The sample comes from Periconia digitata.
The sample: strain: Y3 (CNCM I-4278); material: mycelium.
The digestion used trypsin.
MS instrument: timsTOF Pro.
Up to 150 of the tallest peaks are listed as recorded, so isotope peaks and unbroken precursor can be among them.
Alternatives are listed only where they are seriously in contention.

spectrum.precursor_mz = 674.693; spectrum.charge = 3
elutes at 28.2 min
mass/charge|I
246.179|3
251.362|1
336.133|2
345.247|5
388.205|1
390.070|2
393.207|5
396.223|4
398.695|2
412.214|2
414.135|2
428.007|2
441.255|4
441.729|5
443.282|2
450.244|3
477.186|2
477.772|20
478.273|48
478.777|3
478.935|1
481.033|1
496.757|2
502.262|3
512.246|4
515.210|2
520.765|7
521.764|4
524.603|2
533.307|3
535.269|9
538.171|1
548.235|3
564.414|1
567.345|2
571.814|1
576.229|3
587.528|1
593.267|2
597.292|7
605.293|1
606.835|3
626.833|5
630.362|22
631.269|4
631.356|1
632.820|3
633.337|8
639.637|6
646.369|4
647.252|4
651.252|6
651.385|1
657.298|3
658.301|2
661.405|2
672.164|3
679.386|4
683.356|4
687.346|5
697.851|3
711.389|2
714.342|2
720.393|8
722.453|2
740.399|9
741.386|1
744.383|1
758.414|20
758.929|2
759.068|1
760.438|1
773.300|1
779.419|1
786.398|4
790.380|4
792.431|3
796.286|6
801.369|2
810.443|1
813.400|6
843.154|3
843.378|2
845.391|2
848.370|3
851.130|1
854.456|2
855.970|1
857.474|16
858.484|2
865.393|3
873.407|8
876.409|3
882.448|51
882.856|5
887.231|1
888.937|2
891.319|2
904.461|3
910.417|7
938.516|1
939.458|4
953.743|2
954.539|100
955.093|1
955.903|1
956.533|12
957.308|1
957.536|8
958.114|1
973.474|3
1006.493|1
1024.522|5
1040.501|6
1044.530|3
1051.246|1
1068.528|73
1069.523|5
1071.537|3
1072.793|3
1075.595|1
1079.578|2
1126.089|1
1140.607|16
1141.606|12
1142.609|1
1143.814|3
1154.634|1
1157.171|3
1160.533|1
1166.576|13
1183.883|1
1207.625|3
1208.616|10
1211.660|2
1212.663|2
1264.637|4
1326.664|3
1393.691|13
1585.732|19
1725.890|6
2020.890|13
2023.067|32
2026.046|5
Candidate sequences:
1) APKPVASC[Carbamidomethyl]AWPVQPGMVVK, probability 99%
Modifications: carbamidomethylation on C8; Matched intensity: 44%; Cleavages seen: 11 of 18; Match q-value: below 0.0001; From protein: NADH-ubiquinone oxidoreductase 78 kDa subunit, mitochondrial (PDIGIT_LOCUS3980, A0A9W4XGM6); Species: Periconia digitata; Order not shown by the fragments: A1-K3, P4-S7, G15-M16, V18-K19
Fragment matches: 954.539 = y9, 1068.528 = b10, 882.448 = b9, 630.362 = y6, 477.772 = y9++, 758.414 = y7, 1140.607 = y10, 857.474 = y8, 1141.606 = y10 M+1, 1725.890 = y16, 1069.523 = b10 M+1, 441.729 = b9++, 345.247 = y3, 1264.637 = b12, 632.820 = b12++, 533.307 = y5, 246.179 = y2, 858.484 = y8 M+1, 1212.663 = y11 M+1, 888.937 = b17++, 854.456 = y16-H2O++, 1211.660 = y11, 651.385 = b7, 1142.609 = y10 M+2, 741.386 = y7-NH3